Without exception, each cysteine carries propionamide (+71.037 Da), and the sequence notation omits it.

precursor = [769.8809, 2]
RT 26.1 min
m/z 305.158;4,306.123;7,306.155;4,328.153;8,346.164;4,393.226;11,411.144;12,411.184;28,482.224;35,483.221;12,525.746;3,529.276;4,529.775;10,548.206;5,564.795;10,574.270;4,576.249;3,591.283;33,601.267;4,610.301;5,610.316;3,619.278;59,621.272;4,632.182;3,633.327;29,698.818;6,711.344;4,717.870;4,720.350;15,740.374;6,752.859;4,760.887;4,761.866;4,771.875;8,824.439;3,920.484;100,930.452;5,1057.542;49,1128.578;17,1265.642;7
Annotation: y2-17 = 305.158, internal-AHP = 306.155, internal-HAH = 346.164, y3 = 393.226, b3 = 411.184, b4 = 482.224, y9^2 = 529.276, y10^2 = 564.795, y5-18 = 591.283, b5-18 = 601.267, b5 = 619.278, y11^2 = 633.327, y12-18^2 = 711.344, y12^2 = 720.350, precursor-18^2 = 760.887, y8 = 920.484, b8 = 930.452, y9 = 1057.542, y10 = 1128.578, y11 = 1265.642
First choice: VCHAHPTLSEAFR
Probability: 99%
Modified residues: only the fixed ones
Formula: C67H103N21O19S
Theoretical neutral mass: 1537.7460 Da
Matched intensity: 79%
Cleavages seen: 7 of 12
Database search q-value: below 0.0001
Protein match: Dihydrolipoyl dehydrogenase, mitochondrial (DLD, P09622)
Organism: Homo sapiens
Precursor neutral mass: 1537.747 Da

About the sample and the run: This one is from Homo sapiens. Sample conditions: material: cerebral cortex; clinical group: chronic traumatic encephalopathy; extract: sarkosyl-insoluble fraction. The protease here was trypsin. Instrument: timsTOF Pro.